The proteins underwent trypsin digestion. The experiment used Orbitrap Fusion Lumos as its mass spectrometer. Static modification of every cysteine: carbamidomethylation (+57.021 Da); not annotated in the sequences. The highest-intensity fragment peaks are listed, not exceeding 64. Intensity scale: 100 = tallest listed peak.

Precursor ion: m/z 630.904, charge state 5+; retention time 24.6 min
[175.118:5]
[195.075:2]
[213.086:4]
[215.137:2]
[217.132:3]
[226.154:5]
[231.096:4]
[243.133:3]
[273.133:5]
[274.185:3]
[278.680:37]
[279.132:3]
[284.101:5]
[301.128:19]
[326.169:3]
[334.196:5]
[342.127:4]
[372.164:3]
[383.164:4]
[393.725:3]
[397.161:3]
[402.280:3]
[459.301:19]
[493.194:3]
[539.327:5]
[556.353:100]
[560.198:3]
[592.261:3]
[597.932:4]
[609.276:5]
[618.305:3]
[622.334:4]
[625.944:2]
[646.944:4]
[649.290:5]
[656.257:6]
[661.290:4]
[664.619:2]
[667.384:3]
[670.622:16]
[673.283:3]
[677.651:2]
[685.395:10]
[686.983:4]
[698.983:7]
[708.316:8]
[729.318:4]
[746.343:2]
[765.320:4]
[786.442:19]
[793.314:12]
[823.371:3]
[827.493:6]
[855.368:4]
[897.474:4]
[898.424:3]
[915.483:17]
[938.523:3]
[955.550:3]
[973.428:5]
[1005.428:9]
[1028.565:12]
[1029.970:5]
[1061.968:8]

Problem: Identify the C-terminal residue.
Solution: R, that is, arginine.

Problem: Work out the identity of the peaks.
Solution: 175.118 [y1], 213.086 [internal ET-H2O], 215.137 [internal LE-CO], 226.154 [internal PK], 231.096 [internal ET], 243.133 [internal LE], 273.133 [a2], 274.185 [y2], 278.680 [y5 2+], 301.128 [b2], 334.196 [y6-H2O 2+], 342.127 [internal PED], 372.164 [b3], 393.725 [y7 2+], 397.161 [b6 2+], 402.280 [y3], 459.301 [y4], 493.194 [internal HAM[+15.9949]H], 539.327 [y5-NH3], 556.353 [y5], 560.198 [internal PEDM[+15.9949]A], 592.261 [b5-CH4SO], 597.932 [b15 3+], 646.944 [b16 3+], 656.257 [b5], 667.384 [y6-H2O], 670.622 [b17 3+], 673.283 [internal PEDM[+15.9949]AL], 685.395 [y6], 708.316 [b18 3+], 729.318 [b6-CH4SO], 765.320 [a6], 786.442 [y7], 793.314 [b6], 897.474 [y8-H2O], 915.483 [y8], 1005.428 [b17 2+], 1028.565 [y9], 1061.968 [b18 2+]

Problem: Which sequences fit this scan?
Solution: YHAM[+15.9949]HHPFTSPKPEDM[+15.9949]ALLETEPGKVR 0.99